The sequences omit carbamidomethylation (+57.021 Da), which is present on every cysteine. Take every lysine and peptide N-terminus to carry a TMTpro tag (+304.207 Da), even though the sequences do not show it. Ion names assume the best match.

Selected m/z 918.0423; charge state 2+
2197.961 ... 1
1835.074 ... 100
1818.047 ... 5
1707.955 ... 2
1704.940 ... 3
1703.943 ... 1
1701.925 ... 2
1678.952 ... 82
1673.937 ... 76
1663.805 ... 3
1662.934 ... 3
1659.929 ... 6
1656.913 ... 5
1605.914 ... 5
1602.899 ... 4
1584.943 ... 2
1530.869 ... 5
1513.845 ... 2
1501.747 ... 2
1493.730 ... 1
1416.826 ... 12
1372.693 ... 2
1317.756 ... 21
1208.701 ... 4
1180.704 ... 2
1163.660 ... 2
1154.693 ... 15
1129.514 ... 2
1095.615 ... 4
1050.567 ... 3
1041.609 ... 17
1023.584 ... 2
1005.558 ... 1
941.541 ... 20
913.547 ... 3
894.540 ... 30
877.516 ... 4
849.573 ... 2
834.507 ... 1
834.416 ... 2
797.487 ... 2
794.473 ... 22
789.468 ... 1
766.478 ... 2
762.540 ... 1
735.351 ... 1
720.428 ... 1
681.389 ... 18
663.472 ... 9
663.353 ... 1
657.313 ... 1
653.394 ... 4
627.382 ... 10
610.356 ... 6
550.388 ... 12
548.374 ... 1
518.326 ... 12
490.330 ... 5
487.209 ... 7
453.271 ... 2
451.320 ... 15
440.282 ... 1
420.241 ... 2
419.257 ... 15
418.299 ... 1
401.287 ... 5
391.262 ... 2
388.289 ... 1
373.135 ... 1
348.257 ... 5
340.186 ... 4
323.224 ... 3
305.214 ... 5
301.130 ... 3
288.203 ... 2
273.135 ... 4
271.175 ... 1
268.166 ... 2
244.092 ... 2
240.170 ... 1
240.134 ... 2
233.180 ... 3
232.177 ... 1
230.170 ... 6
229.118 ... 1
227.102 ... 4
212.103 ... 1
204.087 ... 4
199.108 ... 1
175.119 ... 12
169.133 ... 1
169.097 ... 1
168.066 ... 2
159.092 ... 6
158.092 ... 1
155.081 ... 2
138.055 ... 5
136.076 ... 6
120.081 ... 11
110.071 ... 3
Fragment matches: 175.119 y1, 288.203 y2, 401.287 y3, 627.382 y5, 797.487 y7, 894.540 y8, 1041.609 y9, 1154.693 y10, 1317.756 y11, 1416.826 y12, 419.257 b1, 518.326 b2, 681.389 b3, 794.473 b4, 941.541 b5, 1095.615 b7, 1208.701 b8, 158.092 y1-NH3, 271.175 y2-NH3, 610.356 y5-NH3, 877.516 y8-NH3, 391.262 a1, 490.330 a2, 653.394 a3, 766.478 a4, 913.547 a5, 1180.704 a8, 1835.074 parent, 268.166 int PGI, 340.186 int IPE, 453.271 int IPEL, 120.081 imm F, 136.076 imm Y, 305.214 whole tag
Proposed peptide: NVYLFPGIPELLR (very high)
Modified residues: only the fixed ones
Chemical formula: C82[13C]7H140N18[15N]2O21
Calculated monoisotopic mass: 1834.0677 Da
Error: +1.3 ppm
Bond coverage: 11 of 12

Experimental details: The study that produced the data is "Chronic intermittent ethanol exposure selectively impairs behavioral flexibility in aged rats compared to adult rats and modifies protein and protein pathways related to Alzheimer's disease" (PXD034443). The sample was sourced from Rattus norvegicus. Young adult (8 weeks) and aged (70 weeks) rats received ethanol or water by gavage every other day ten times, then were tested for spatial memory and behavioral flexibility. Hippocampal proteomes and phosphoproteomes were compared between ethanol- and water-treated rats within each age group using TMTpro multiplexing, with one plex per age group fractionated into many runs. Experimental condition: material: hippocampus; time: young adult (8 weeks old at start); tmt mix: ethanol gavage and water gavage rats; fraction: 19. Digestion was done with trypsin. Spectra were acquired on Q Exactive HF.